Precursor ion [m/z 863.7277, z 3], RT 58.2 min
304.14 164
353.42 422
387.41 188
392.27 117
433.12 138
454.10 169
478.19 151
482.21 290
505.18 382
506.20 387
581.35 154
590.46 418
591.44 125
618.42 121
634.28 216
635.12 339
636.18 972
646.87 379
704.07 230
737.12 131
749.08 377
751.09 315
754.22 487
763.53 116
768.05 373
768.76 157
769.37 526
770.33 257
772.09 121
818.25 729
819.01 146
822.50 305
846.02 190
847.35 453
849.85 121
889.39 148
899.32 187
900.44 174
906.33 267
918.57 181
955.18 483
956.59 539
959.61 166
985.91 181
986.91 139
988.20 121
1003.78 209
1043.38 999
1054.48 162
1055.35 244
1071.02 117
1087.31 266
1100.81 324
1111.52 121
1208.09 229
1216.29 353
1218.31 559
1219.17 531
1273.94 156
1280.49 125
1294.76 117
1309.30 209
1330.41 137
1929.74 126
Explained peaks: y_4 392.27 | y_5 +I 505.18 | y_9 955.18 | y_9++ 478.19 | y_10 +V 1054.48 | y_14++ 749.08 | b_3++ +[+304.2071]-RED 353.42 | b_5++ +EE 482.21 | b_8++ +ESL 646.87 | b_9++ +N 704.07 | b_10++ +E 768.05 | b_11++ +V 818.25 | b_14++ +GYD 985.91 | b_15++ +D 1043.38 | b_19++ 1208.09 | y_12-NH3 1280.49 | a_1 433.12 | b_7++ or b_2 590.46
Likeliest peptide: [+304.2071]-REDEEESLNEVGYDDIGGCR
ID confidence: very high
Close rivals: none in contention
Modified residues: a TMTpro tag on the N-terminus; Chemical formula: C99[13C]7H166N28[15N]2O43S; Calculated mass: 2588.1621 Da; Precursor error: -0.3 ppm; Matched intensity: 35%; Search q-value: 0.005; Protein match: Transitional endoplasmic reticulum ATPase (Vcp, Q01853); Stretches of unproven order: R1-D3, S7-L8, G12-D14, G17-C19

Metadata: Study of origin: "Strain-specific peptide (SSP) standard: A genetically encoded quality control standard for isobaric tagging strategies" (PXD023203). Organism of origin: Mus musculus. Conditions of this sample: material: liver; mixed channels: liver from 8 mouse strains (129S1/SvImJ, A/J, C57BL/6J, CAST/EiJ, NOD/ShiLtJ, NZO/HlLtJ, PWK/PhJ, WSB/EiJ). Digestion: trypsin. Instrument = Orbitrap Eclipse; fragmentation = CID. Fragment tolerance: 0.5 m/z.